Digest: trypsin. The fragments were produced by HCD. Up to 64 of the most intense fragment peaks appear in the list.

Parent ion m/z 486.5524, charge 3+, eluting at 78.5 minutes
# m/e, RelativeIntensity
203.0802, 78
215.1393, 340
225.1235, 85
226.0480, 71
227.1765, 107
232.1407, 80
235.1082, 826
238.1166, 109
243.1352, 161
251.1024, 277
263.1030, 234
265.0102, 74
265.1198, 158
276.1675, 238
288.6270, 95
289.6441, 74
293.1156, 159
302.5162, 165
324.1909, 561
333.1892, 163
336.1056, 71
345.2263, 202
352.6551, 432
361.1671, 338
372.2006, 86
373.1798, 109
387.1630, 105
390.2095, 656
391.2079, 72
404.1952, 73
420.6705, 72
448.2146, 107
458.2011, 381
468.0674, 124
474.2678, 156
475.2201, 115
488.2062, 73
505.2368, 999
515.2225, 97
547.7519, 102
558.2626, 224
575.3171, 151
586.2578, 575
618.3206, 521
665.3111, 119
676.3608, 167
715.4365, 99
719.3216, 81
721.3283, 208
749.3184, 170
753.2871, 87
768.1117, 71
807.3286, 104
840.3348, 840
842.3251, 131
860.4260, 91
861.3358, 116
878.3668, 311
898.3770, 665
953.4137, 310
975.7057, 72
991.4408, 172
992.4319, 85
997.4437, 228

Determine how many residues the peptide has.
12 amino acid residues.

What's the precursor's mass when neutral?
Taking the proton mass 1.00728 off the m/z and then multiplying by 3 gives 1456.635 Da.

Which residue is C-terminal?
R = arginine.

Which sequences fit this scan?
DFTPVC(cys)TTELGR
Posterior probability: 90%
Next best: -

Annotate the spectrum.
235.1082 a(2), 898.3770 y(7), 263.1030 b(2), 997.4437 y(8), 345.2263 y(3), 676.3608 y(6), 474.2678 y(4), 575.3171 y(5), 547.7519 y(9)++, 232.1407 y(2)

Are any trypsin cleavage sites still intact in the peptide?
Zero.

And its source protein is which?
Peroxiredoxin-6 (PRDX6, P30041), residues 42 to 53.